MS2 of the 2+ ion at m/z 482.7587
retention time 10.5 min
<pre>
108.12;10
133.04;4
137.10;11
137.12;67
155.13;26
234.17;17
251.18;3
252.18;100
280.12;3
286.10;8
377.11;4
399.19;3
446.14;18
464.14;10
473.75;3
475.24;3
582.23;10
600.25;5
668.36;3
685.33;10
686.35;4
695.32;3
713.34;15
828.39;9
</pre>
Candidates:
#1 K[Label:13C(6)15N(2)]C[Carbamidomethyl]SESIPK[Label:13C(6)15N(2)] (confident)
Molecular formula: C27[13C]12H69N7[15N]4O14S
Mass error: -0.2 ppm
Intensity explained: 80%
Cleavages seen: 5 of 7
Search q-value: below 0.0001
Species: Homo sapiens
Residues the ladder does not order: S3-S5
Interpreted peaks: 133.04 is imm C(cam), 137.12 is y1-H2O, 155.13 is y1, 234.17 is y2-H2O, 252.18 is y2, 280.12 is b2-NH3, 377.11 is internal-C[Carbamidomethyl]SE, 464.14 is internal-C[Carbamidomethyl]SES, 473.75 is precursor-H2O++, 582.23 is b5-H2O, 600.25 is b5, 668.36 is y6, 695.32 is b6-H2O, 713.34 is b6, 828.39 is y7

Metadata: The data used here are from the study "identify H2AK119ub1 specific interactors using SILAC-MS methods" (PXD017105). The analysed material came from Homo sapiens. Proteolytic enzyme: trypsin. Acquired on Q Exactive with HCD.